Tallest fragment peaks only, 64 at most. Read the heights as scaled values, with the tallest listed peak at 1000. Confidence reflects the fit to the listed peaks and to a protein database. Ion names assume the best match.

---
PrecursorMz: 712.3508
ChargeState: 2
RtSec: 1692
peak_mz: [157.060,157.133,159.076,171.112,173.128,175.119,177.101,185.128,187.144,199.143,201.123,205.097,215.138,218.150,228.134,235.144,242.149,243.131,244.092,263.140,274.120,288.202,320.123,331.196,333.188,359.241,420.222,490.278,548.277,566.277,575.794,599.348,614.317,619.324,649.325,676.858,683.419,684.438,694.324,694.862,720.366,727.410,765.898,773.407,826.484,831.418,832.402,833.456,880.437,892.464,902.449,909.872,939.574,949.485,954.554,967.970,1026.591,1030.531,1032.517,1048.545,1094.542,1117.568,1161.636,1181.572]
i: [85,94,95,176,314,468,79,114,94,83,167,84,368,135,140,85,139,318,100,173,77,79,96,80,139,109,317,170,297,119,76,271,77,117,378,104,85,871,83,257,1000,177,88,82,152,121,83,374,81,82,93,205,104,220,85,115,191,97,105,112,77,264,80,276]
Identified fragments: 175.12 [y1], 288.20 [y2], 359.24 [y3], 490.28 [y4], 619.32 [y5], 720.37 [y6], 833.46 [y7], 1094.54 [y9], 1181.57 [y10], 243.13 [b2], 1030.53 [y9-CH4SO], 1117.57 [y10-CH4SO], 215.14 [a2]
Best candidate: IESNM(+15.99)LTEMALR
Assignment confidence: high, 99%
Other possibilities: nothing close
Theoretical neutral mass: 1422.6847 Da
Matched intensity: 33%
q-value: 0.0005

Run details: Sample organism: Nicotiana benthamiana. Sample details: material: leaf. Digest: trypsin. Instrument used: Q Exactive. Fragmentation used: HCD.